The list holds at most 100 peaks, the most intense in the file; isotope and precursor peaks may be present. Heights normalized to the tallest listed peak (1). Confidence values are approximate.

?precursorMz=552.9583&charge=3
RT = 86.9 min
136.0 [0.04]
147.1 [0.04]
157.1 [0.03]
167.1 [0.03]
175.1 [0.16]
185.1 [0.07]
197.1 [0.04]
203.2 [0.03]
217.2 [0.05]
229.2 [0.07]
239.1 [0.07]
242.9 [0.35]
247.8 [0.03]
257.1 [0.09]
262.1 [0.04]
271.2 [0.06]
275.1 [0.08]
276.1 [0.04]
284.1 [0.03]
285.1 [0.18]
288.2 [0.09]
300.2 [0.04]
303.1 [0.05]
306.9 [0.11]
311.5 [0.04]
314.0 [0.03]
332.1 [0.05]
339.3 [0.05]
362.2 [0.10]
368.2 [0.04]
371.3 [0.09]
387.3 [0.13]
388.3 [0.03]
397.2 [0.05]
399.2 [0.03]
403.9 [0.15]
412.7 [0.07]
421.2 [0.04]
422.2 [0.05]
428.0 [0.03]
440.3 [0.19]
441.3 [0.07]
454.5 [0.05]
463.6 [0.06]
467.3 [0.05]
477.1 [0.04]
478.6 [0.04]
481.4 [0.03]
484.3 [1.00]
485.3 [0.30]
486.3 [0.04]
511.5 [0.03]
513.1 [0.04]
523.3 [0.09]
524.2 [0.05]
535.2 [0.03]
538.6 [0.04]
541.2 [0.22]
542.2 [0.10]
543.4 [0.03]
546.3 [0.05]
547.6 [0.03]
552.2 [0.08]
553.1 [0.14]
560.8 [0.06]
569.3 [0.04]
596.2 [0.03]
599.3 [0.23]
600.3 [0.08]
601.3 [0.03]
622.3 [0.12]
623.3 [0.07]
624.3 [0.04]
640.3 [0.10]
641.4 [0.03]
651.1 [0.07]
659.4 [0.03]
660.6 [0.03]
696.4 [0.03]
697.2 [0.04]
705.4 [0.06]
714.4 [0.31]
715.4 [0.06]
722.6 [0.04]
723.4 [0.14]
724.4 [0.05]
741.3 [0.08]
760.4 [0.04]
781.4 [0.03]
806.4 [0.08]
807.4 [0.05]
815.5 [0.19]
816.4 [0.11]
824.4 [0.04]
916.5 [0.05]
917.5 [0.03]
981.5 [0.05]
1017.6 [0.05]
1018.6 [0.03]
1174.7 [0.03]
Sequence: (ac)-IFHTVTTTDDPVIR - 85%
Mods: acetylation on the N-terminus | Elemental formula: C74H117N19O24 | Calculated monoisotopic mass: 1655.8519 Da | Mass error: +0.7 ppm | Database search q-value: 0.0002
Interpreted peaks: y1 175.1, y2 288.2, y3 387.3, y4 484.3, y4++ 242.9, y5 599.3, y6 714.4, y7 815.5, y8 916.5, b2 303.1, b3 440.3, b4 541.2, b5 640.3, b6 741.3, b6++ 371.3, y1-H2O 157.1, y4-NH3 467.3, y6-H2O 696.4, b2-H2O 285.1, b4-H2O 523.3, b5-H2O 622.3, b6-H2O 723.4, b7-H2O 824.4, a2 275.1, y3 isotope 388.3, b3 isotope 441.3, y4 isotope 485.3, b4 isotope 542.2, b5 isotope 641.4, y6 isotope 715.4, b6-H2O isotope 724.4, y7 isotope 816.4, y8 isotope 917.5

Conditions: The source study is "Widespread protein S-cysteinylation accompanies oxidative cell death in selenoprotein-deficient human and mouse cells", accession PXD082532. Organisms in this study: Homo sapiens and Mus musculus. Proteins were subjected to digestion with trypsin. The instrument was Orbitrap Fusion Lumos, and the fragmentation method was HCD. Fragment tolerance: 0.5 m/z.